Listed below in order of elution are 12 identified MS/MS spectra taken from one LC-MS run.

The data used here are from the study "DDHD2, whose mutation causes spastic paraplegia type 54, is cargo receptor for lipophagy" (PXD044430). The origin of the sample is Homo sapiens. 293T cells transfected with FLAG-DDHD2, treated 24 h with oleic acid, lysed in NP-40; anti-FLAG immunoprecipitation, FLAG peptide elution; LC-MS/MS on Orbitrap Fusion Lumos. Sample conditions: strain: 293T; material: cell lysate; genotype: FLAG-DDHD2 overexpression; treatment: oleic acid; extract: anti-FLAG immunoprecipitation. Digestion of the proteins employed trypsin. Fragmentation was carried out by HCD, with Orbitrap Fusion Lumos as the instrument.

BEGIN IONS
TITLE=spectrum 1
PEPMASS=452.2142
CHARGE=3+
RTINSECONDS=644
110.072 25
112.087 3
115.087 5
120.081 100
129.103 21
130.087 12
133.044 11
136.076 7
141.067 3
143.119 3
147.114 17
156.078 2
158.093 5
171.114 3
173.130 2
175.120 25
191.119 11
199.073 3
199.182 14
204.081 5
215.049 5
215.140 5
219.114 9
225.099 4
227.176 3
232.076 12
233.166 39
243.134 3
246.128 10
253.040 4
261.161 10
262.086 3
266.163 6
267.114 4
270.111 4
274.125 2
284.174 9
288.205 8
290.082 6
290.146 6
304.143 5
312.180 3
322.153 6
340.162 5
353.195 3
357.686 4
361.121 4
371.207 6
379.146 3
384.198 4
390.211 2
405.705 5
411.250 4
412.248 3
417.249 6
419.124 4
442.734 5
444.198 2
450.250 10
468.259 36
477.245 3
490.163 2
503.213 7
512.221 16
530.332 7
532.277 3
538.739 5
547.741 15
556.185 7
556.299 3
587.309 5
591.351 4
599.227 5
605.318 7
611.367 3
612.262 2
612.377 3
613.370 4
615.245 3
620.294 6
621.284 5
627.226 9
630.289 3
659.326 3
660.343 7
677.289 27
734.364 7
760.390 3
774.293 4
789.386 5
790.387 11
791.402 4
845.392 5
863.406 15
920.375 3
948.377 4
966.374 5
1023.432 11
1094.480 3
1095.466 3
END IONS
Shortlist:
1. LFAC(+57.02)EEHPSHK	confident, 99%
Error: +5.3 ppm | Organism: Homo sapiens
Ion assignments: 147.114: y1 | 284.174: y2 | 371.207: y3 | 468.259: y4 | 605.318: y5 | 734.364: y6 | 863.406: y7 | 1023.432: y8 | 512.221: y8^2 | 1094.480: y9 | 547.741: y9^2 | 621.284: y10^2 | 261.161: b2 | 444.198: b7^2 | 129.103: y1-H2O | 130.087: y1-NH3 | 266.163: y2-H2O | 353.195: y3-H2O | 450.250: y4-H2O | 587.309: y5-H2O | 845.392: y7-H2O | 503.213: y8-H2O^2 | 538.739: y9-H2O^2 | 233.166: a2 | 191.119: internal FA-CO | 204.081: internal AC(+57.02)-CO | 219.114: internal FA | 225.099: internal SH | 232.076: internal AC(+57.02) | 262.086: internal C(+57.02)E-CO | 290.082: internal C(+57.02)E | 304.143: internal HPS-H2O | 322.153: internal HPS | 361.121: internal AC(+57.02)E | 379.146: internal FAC(+57.02) | 419.124: internal C(+57.02)EE | 490.163: internal AC(+57.02)EE | 556.185: internal C(+57.02)EEH | 110.072: immonium H | 120.081: immonium F | 133.044: immonium C(cam)

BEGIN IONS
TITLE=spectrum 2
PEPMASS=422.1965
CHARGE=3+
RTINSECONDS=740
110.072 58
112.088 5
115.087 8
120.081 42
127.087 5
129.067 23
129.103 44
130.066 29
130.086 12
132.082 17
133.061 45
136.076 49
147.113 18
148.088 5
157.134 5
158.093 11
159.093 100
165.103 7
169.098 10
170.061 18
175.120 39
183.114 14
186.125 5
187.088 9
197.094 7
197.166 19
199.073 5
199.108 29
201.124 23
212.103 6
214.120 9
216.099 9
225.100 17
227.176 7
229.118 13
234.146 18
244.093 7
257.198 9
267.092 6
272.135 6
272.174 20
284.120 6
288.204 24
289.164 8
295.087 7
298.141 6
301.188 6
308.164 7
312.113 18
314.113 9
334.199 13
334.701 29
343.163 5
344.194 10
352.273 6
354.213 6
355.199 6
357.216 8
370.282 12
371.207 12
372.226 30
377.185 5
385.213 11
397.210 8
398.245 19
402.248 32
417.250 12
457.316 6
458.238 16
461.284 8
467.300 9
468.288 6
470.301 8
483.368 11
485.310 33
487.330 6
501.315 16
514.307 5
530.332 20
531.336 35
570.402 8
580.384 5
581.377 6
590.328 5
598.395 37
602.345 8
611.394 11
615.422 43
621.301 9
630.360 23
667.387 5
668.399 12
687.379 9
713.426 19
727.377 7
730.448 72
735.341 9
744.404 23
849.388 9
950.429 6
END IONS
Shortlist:
1. GAWTNNYSHSK	confident, 99%
Error: +3.5 ppm | Organism: Homo sapiens
Ion assignments: 147.113: y1 | 234.146: y2 | 371.207: y3 | 458.238: y4 | 621.301: y5 | 735.341: y6 | 849.388: y7 | 950.429: y8 | 129.067: b2 | 129.103: y1-H2O | 130.086: y1-NH3 | 110.072: immonium H | 136.076: immonium Y | 159.093: immonium W

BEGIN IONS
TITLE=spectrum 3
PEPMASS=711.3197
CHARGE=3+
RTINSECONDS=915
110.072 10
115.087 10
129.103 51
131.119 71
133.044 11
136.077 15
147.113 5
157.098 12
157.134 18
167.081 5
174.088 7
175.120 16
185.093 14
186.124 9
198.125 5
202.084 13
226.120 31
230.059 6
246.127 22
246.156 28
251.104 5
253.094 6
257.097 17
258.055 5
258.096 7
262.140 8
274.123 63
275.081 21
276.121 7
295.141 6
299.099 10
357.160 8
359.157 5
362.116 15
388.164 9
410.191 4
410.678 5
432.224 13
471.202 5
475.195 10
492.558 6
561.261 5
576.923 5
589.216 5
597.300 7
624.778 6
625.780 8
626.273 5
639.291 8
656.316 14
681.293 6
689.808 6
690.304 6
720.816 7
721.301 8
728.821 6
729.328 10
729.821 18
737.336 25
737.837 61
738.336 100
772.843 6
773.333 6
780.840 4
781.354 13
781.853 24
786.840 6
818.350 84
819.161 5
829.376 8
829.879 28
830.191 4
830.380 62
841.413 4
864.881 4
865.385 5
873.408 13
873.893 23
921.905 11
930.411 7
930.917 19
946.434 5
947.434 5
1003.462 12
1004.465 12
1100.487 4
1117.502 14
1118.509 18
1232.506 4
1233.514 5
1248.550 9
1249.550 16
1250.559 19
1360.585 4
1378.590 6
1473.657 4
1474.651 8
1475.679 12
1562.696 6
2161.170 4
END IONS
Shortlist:
1. LC(+57.02)NSPSPQMNGKPC(+57.02)EGEAR	confident, 99%
Error: +6.0 ppm | Organism: Homo sapiens
Ion assignments: 175.120: y1 | 246.156: y2 | 432.224: y4 | 561.261: y5 | 721.301: y6 | 818.350: y7 | 946.434: y8 | 1003.462: y9 | 1117.502: y10 | 1248.550: y11 | 624.778: y11^2 | 1473.657: y13 | 737.336: y13^2 | 780.840: y14^2 | 829.376: y15^2 | 274.123: b2 | 388.164: b3 | 475.195: b4 | 1100.487: y10-NH3 | 728.821: y13-NH3^2 | 738.336: b7-H2O | 246.127: a2 | 357.160: internal PQM | 362.116: internal C(+57.02)NS | 471.202: internal PQMN | 656.316: internal PQMNGK | 133.044: immonium C(cam) | 729.328: y13-NH3^2 13C | 947.434: y8 13C | 1004.465: y9 13C | 1118.509: y10 13C

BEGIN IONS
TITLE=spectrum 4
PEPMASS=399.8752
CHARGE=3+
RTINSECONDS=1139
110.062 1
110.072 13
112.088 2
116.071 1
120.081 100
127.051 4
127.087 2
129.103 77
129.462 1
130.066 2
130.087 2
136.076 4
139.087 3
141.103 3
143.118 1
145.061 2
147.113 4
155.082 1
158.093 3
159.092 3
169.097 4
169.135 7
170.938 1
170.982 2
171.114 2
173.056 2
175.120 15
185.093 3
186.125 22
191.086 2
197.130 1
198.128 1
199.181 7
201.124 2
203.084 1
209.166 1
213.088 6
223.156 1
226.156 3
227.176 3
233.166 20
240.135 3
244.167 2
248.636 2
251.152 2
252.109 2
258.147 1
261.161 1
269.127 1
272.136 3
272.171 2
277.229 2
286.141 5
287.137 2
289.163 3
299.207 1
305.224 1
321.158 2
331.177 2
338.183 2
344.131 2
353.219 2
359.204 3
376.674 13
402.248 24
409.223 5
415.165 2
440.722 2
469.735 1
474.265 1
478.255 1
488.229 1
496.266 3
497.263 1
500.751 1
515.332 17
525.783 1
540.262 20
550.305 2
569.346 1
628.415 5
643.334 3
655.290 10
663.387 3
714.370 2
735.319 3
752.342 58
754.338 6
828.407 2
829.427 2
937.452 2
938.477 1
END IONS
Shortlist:
1. FIGKPDMAYR	confident, 99%
Error: +2.1 ppm | Organism: Homo sapiens
Ion assignments: 175.120: y1 | 338.183: y2 | 409.223: y3 | 540.262: y4 | 655.290: y5 | 752.342: y6 | 376.674: y6^2 | 440.722: y7^2 | 937.452: y8 | 525.783: y9^2 | 261.161: b2 | 272.171: b5^2 | 158.093: y1-NH3 | 321.158: y2-NH3 | 735.319: y6-NH3 | 233.166: a2 | 143.118: internal IG-CO | 171.114: internal IG | 185.093: internal PD-CO | 186.125: internal GK | 203.084: internal MA | 213.088: internal PD | 226.156: internal KP | 299.207: internal IGK | 344.131: internal PDM | 415.165: internal PDMA | 112.088: immonium R-NH3 | 120.081: immonium F | 136.076: immonium Y

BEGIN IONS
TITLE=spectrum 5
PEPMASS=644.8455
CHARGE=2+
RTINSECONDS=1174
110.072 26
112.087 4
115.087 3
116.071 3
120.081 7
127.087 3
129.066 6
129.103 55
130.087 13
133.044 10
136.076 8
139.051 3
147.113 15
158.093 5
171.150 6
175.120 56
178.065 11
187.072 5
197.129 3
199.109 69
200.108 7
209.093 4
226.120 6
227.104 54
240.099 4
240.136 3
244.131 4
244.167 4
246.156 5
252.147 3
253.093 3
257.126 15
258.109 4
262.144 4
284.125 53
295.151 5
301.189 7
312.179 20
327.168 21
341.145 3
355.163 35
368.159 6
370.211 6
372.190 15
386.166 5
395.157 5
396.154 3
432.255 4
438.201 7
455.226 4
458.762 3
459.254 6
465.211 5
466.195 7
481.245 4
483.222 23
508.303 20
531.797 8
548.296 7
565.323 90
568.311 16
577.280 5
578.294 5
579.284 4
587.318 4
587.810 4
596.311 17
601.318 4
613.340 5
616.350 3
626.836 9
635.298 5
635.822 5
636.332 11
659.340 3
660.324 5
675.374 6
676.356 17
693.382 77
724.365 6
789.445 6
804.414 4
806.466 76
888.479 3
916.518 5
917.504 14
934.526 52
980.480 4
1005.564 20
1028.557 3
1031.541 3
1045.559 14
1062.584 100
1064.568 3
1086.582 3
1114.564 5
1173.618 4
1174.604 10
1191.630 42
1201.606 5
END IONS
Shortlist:
1. KENIINDLSDK	probable, 90%
Error: +7.3 ppm | Organism: Homo sapiens
Ion assignments: 147.113: y1 | 262.144: y2 | 577.280: y5 | 804.414: y7 | 917.504: y8 | 459.254: y8^2 | 1031.541: y9 | 372.190: b3 | 129.103: y1-H2O | 130.087: y1-NH3 | 244.131: y2-H2O | 240.136: b2-H2O | 355.163: b3-NH3 | 636.332: prec-NH3^2

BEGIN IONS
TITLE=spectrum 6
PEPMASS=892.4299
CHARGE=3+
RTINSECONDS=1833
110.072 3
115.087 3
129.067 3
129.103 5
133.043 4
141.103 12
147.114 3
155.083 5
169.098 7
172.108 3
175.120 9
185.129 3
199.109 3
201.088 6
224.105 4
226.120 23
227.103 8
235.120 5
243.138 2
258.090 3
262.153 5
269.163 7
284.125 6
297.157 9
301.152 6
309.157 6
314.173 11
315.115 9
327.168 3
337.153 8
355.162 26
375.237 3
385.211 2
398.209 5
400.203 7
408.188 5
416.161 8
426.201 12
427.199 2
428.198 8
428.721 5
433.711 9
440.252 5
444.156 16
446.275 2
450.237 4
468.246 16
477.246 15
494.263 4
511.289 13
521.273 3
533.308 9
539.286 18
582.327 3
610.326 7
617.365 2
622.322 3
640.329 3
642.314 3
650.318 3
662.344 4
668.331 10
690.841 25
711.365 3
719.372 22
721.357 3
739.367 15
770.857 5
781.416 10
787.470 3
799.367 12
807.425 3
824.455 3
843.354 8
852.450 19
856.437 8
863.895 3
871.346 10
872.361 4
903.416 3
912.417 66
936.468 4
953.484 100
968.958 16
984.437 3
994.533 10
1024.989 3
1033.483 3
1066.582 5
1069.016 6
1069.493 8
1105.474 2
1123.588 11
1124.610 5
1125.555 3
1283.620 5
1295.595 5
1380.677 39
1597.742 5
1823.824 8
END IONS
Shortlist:
1. APGAELAELPEGC(+57.02)PC(+57.02)GLPHGESALSR	confident, 99%
Error: +7.4 ppm | Organism: Homo sapiens
Ion assignments: 175.120: y1 | 262.153: y2 | 375.237: y3 | 446.275: y4 | 533.308: y5 | 662.344: y6 | 719.372: y7 | 856.437: y8 | 428.721: y8^2 | 953.484: y9 | 477.246: y9^2 | 1123.588: y11 | 1283.620: y12 | 642.314: y12^2 | 1380.677: y13 | 690.841: y13^2 | 770.857: y14^2 | 1597.742: y15 | 799.367: y15^2 | 863.895: y16^2 | 1823.824: y17 | 912.417: y17^2 | 968.958: y18^2 | 1033.483: y19^2 | 169.098: b2 | 226.120: b3 | 297.157: b4 | 426.201: b5 | 539.286: b6 | 610.326: b7 | 739.367: b8 | 852.450: b9 | 1295.595: b13 | 936.468: y9-NH3 | 468.246: y9-H2O^2 | 903.416: y17-H2O^2 | 408.188: b5-H2O | 521.273: b6-H2O | 721.357: b8-H2O | 141.103: a2 | 269.163: a4 | 511.289: a6 | 582.327: a7 | 824.455: a9 | 129.067: internal GA | 155.083: internal PG | 185.129: internal LA | 199.109: internal PE-CO | 201.088: internal AE | 227.103: internal PE | 235.120: internal PH | 258.090: internal C(+57.02)P | 284.125: internal PEG | 314.173: internal AEL | 315.115: internal GC(+57.02)P | 355.162: internal PGAE | 385.211: internal AELA | 428.198: internal PC(+57.02)GL | 444.156: internal PEGC(+57.02) | 110.072: immonium H | 133.043: immonium C(cam)

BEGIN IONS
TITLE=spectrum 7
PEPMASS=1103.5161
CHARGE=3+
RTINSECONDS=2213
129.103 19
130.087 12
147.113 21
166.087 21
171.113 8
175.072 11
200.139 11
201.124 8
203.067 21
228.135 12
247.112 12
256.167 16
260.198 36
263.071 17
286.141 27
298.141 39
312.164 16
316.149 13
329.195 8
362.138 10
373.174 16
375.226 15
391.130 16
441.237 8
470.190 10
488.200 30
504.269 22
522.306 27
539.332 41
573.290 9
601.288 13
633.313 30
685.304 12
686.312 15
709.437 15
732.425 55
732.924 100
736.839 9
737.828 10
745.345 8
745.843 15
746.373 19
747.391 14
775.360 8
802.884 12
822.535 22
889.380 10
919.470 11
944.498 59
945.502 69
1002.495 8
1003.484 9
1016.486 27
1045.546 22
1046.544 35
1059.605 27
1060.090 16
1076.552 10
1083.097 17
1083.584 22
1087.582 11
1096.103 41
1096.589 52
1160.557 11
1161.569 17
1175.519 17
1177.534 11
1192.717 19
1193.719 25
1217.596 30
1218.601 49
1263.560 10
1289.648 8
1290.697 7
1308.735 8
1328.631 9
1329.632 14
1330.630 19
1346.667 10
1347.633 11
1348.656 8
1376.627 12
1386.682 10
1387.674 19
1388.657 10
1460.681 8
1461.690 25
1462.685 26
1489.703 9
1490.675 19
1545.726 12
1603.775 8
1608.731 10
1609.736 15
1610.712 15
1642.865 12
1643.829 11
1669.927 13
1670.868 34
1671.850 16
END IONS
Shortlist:
1. DSLGDIDSEKDSLNIVM(+15.99)DQGDTPTLEEDLK	confident, 99%
Error: +3.9 ppm | Organism: Homo sapiens
Ion assignments: 147.113: y1 | 260.198: y2 | 375.226: y3 | 504.269: y4 | 633.313: y5 | 944.498: y8 | 1045.546: y9 | 1217.596: y11 | 1460.681: y13 | 203.067: b2 | 316.149: b3 | 373.174: b4 | 488.200: b5 | 601.288: b6 | 1175.519: b11 | 745.345: b14^2 | 129.103: y1-H2O | 130.087: y1-NH3 | 1328.631: y12-NH3 | 298.141: b3-H2O | 470.190: b5-H2O | 175.072: a2 | 573.290: a6 | 286.141: internal LGD | 362.138: internal VM(+15.99)D | 391.130: internal M(+15.99)DQ | 441.237: internal PTLE | 685.304: internal PTLEED | 745.843: b14^2 13C | 945.502: y8 13C

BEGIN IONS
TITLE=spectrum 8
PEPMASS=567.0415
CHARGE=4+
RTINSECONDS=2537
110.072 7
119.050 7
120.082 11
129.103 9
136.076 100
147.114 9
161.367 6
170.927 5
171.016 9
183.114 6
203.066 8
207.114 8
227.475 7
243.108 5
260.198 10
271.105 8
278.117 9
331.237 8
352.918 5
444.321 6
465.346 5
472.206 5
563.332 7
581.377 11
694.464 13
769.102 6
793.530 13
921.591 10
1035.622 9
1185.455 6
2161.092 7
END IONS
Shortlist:
1. DSNSLAYYNMANGAVIHLALK	confident, 99%
Error: +4.8 ppm | Organism: Homo sapiens
Ion assignments: 147.114: y1 | 260.198: y2 | 331.237: y3 | 444.321: y4 | 581.377: y5 | 694.464: y6 | 793.530: y7 | 921.591: y9 | 1035.622: y10 | 203.066: b2 | 129.103: y1-H2O | 243.108: internal ANG | 278.117: internal YN | 110.072: immonium H | 136.076: immonium Y

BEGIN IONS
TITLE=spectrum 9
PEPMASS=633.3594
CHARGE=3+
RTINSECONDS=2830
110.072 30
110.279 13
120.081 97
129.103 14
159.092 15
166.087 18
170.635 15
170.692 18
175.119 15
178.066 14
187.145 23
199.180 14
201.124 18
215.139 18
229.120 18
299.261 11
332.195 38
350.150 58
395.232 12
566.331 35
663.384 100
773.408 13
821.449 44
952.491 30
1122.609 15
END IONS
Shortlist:
1. EVLHTGLAMLGLPPLSHI	probable, 90%
Error: +3.6 ppm | Organism: Homo sapiens
Ion assignments: 566.331: y5 | 663.384: y6 | 332.195: y6^2 | 229.120: b2 | 821.449: b8 | 952.491: b9 | 1122.609: b11 | 201.124: a2 | 395.232: internal PPLS | 110.072: immonium H

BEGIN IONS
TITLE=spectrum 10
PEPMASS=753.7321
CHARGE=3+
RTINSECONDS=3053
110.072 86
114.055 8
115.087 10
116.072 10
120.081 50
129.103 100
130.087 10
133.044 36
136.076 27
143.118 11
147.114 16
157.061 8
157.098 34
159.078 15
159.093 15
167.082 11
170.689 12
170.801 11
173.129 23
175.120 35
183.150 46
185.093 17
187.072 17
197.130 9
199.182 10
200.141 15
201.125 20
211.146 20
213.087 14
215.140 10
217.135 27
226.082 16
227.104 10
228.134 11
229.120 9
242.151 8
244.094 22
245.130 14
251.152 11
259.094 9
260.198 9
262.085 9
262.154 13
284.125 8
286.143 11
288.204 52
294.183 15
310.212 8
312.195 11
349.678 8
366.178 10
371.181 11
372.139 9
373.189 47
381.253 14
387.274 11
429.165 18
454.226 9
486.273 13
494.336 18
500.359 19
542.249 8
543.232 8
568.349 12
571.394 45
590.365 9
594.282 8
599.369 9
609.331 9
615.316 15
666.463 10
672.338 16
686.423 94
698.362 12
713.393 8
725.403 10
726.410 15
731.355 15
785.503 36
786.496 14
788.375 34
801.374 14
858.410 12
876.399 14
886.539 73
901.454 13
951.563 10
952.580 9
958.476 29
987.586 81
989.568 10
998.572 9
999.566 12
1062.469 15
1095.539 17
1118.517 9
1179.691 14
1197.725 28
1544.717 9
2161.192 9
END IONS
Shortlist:
1. DAPFQLETC(+57.02)PLTTVDALVLR	confident, 99%
Error: +5.7 ppm | Organism: Homo sapiens
Ion assignments: 175.120: y1 | 288.204: y2 | 387.274: y3 | 500.359: y4 | 571.394: y5 | 686.423: y6 | 886.539: y8 | 987.586: y9 | 1197.725: y11 | 599.369: y11^2 | 187.072: b2 | 284.125: b3 | 672.338: b6 | 801.374: b7 | 1062.469: b9 | 590.365: y11-H2O^2 | 159.078: a2 | 294.183: internal PLT-H2O | 312.195: internal PLT | 373.189: internal PFQ | 486.273: internal PFQL | 615.316: internal PFQLE | 120.081: immonium F | 133.044: immonium C(cam)
Likely co-fragmented peptide: GVENISVDIHC(+57.02)GEPLQIDHLVFVVHGIGPAC(+57.02)DLR/5 at m/z 753.98, with 157.098: b2 | 286.143: b3 | 731.355: y6 | 788.375: y7 | 958.476: y9 | 1095.539: y10

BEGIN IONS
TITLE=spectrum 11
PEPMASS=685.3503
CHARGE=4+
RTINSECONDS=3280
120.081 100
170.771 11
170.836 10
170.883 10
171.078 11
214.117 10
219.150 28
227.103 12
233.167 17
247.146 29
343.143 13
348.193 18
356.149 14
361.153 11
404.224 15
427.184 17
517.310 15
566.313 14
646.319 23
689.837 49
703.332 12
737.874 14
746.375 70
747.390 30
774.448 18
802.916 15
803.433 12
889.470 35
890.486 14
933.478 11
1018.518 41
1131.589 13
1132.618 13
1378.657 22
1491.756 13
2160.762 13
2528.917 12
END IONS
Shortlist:
1. VFTPEEAVNFILSC(+57.02)LEDEKIQTR	confident, 99%
Error: +3.2 ppm | Organism: Homo sapiens
Ion assignments: 404.224: y3 | 517.310: y4 | 774.448: y6 | 889.470: y7 | 1018.518: y8 | 1131.589: y9 | 566.313: y9^2 | 646.319: y10^2 | 1378.657: y11 | 689.837: y11^2 | 1491.756: y12 | 746.375: y12^2 | 802.916: y13^2 | 933.478: y15^2 | 247.146: b2 | 348.193: b3 | 703.332: b6 | 737.874: y12-NH3^2 | 219.150: a2 | 214.117: internal VN | 227.103: internal PE | 343.143: internal LSC(+57.02)-H2O | 361.153: internal LSC(+57.02) | 427.184: internal PEEA | 120.081: immonium F

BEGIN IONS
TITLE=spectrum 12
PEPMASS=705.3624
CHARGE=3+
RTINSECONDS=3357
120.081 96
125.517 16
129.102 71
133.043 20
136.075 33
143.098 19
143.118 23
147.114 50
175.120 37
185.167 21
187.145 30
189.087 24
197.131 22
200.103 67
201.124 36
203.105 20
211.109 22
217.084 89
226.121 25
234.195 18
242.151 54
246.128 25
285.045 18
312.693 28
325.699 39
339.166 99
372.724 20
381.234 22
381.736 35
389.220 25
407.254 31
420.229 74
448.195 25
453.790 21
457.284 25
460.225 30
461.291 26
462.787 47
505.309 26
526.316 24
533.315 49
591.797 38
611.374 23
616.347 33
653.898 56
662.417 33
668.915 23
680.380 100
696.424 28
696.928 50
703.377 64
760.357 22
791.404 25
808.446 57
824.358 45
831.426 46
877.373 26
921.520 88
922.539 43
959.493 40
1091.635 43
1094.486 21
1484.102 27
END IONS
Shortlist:
1. SEVDM(+15.99)FVAQAVLQFLC(+57.02)LK	confident, 99%
Error: +3.1 ppm | Organism: Homo sapiens
Ion assignments: 147.114: y1 | 420.229: y3 | 533.315: y4 | 680.380: y5 | 808.446: y6 | 921.520: y7 | 1091.635: y9 | 217.084: b2 | 824.358: b7 | 1094.486: b10 | 129.102: y1-H2O | 791.404: y6-NH3 | 760.357: b7-CH4SO | 877.373: b8-H2O | 189.087: a2 | 389.220: internal LQF | 120.081: immonium F | 133.043: immonium C(cam)